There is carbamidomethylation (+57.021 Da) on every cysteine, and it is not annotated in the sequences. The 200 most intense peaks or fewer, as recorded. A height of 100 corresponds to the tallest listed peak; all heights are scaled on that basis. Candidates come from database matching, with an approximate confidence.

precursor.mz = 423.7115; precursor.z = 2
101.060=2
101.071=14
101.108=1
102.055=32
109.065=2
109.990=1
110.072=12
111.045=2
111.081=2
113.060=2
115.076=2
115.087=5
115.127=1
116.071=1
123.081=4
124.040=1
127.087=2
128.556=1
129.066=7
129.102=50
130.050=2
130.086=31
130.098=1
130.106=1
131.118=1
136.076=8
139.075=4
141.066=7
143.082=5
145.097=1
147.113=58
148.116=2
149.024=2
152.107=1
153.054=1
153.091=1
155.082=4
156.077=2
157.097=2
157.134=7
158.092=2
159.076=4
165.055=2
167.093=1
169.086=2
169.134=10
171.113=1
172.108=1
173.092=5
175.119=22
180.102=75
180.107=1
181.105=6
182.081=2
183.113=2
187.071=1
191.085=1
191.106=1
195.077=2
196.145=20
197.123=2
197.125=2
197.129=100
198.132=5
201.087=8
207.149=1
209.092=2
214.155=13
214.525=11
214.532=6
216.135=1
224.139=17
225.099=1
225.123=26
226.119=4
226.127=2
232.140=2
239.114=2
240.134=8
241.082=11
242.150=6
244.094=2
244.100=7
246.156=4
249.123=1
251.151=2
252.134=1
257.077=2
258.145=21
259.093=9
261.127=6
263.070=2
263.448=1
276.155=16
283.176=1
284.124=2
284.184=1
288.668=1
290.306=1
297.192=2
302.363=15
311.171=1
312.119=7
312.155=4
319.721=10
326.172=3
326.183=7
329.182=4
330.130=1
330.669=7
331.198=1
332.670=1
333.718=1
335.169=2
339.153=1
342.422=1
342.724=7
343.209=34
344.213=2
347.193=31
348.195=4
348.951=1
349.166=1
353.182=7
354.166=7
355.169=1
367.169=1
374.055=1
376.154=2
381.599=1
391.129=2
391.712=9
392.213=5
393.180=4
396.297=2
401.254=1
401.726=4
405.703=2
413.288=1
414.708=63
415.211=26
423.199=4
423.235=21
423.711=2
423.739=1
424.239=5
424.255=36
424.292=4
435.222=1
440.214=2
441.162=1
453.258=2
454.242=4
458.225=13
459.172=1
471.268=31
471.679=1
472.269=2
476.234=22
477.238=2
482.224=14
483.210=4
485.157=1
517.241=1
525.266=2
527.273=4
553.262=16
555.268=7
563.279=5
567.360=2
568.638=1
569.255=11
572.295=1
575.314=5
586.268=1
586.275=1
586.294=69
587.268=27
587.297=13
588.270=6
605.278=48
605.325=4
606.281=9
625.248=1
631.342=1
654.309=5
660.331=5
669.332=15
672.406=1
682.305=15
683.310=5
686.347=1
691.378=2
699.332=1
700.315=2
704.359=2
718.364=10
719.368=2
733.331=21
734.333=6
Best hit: QLEEAEK (90%)
Chemical formula: C35H59N9O15 | Monoisotopic mass: 845.4131 Da | Mass error: -5.4 ppm | Intensity explained: 41% | Precursor neutral mass: 845.408 Da | Order not shown by the fragments: none
Matched peaks:
* 414.71 = precursor-H2O++
* 147.11 = y1+
* 129.10 = y1-H2O+
* 605.28 = y5+
* 102.06 = E immonium
* 347.19 = y3+
* 130.09 = y1-NH3+
* 587.27 = y5-H2O+
* 225.12 = b2-NH3+
* 415.21 = precursor-H2O++ isotope
* 476.23 = y4+
* 258.15 = y2-H2O+
* 224.14 = b2-H2O+
* 553.26 = b5-H2O+
* 276.16 = y2+
* 682.31 = b6-H2O+
* 482.22 = b4-H2O+
* 101.07 = a1+
* 214.16 = a2+
* 458.23 = y4-H2O+
* 718.36 = y6+
* 606.28 = y5+ isotope
* 354.17 = b3-NH3+
* 312.12 = internal EEA-H2O
* 353.18 = b3-H2O+
* 588.27 = y5-H2O+ isotope
* 242.15 = b2+
* 683.31 = b6-H2O+ isotope
* 483.21 = b4-NH3+
* 329.18 = y3-H2O+
* 348.20 = y3+ isotope
* 477.24 = y4+ isotope
* 719.37 = y6+ isotope
* 423.71 = precursor++
* 700.32 = b6+
* 148.12 = y1+ isotope
* 226.13 = b2-NH3+ isotope
* 330.13 = internal EEA
* 459.17 = internal EEAE
* 101.11 = K immonium
* 355.17 = b3-NH3+ isotope

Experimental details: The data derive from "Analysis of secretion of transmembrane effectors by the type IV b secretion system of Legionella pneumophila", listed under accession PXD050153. organism=Legionella pneumophila. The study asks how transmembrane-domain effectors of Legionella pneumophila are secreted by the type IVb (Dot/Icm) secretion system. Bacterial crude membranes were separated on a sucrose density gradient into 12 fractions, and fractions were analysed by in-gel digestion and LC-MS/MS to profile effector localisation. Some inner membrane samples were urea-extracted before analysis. The proteins had been digested by trypsin. MS instrument: Q Exactive | fragmentation: HCD.